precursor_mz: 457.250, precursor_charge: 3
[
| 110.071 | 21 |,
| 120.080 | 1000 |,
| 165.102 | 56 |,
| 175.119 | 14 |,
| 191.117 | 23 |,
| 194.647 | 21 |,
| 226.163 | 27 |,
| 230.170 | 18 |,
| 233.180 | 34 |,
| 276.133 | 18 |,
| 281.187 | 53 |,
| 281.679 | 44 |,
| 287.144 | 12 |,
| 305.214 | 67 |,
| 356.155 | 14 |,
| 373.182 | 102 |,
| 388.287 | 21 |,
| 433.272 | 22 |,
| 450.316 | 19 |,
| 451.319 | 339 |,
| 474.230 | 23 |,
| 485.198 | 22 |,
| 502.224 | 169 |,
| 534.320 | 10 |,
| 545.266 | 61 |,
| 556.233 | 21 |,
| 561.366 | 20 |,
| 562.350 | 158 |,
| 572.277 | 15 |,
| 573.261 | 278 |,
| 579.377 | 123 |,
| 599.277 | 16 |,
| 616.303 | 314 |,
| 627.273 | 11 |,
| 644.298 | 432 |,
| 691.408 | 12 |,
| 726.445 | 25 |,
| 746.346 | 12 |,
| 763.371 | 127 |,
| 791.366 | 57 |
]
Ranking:
1. RTDEAAFQK[TMTpro], 99%
Elemental formula: C53[13C]7H97N15[15N]2O19
Calculated monoisotopic mass: 1368.7322 Da
Share of listed intensity explained: 90%
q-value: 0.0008
Source protein: Protein S100-A4 (S100A4, P26447)
Species: Homo sapiens
Neutral mass: 1368.728 Da
Identified fragments:
[
| 110.071 | 21 | [unknown],
| 120.080 | 1000 | [Imm-F],
| 165.102 | 56 | [unknown],
| 175.119 | 14 | [unknown],
| 191.117 | 23 | [unknown],
| 194.647 | 21 | [unknown],
| 226.163 | 27 | [y1^2+],
| 230.170 | 18 | [unknown],
| 233.180 | 34 | [unknown],
| 276.133 | 18 | [int(FQ)],
| 281.187 | 53 | [unknown],
| 281.679 | 44 | [y2-NH3^2+],
| 287.144 | 12 | [unknown],
| 305.214 | 67 | [tag ion],
| 356.155 | 14 | [b3-NH3],
| 373.182 | 102 | [b3],
| 388.287 | 21 | [unknown],
| 433.272 | 22 | [unknown],
| 450.316 | 19 | [unknown],
| 451.319 | 339 | [y1],
| 474.230 | 23 | [a4],
| 485.198 | 22 | [b4-NH3],
| 502.224 | 169 | [b4],
| 534.320 | 10 | [unknown],
| 545.266 | 61 | [a5],
| 556.233 | 21 | [b5-NH3],
| 561.366 | 20 | [y2-H2O],
| 562.350 | 158 | [y2-NH3],
| 572.277 | 15 | [unknown],
| 573.261 | 278 | [b5],
| 579.377 | 123 | [y2],
| 599.277 | 16 | [unknown],
| 616.303 | 314 | [a6],
| 627.273 | 11 | [b6-NH3],
| 644.298 | 432 | [b6],
| 691.408 | 12 | [unknown],
| 726.445 | 25 | [y3],
| 746.346 | 12 | [unknown],
| 763.371 | 127 | [a7],
| 791.366 | 57 | [b7]
]

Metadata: The sample was sourced from Homo sapiens. The protease here was trypsin. Note that the data were acquired on Orbitrap Exploris 480 with HCD fragmentation.